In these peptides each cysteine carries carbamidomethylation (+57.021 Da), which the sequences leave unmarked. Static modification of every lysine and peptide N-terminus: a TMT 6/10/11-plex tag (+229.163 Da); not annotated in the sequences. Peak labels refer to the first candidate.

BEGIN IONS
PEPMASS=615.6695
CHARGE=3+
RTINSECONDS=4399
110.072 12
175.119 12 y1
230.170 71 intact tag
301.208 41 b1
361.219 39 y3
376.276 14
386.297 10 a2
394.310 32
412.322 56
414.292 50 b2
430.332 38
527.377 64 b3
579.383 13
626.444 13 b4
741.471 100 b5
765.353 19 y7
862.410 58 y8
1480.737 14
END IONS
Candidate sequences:
  AILVDLEPGTMDSVR 0.75
  ALLVDLEPGTMDSVR 0.20
Precursor neutral mass: 1843.987 Da

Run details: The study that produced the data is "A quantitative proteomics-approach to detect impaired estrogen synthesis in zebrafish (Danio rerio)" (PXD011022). The sample was sourced from Danio rerio. Sample details: material: testis; time: 21 days exposure. The digestion used trypsin. Instrument used: Q Exactive.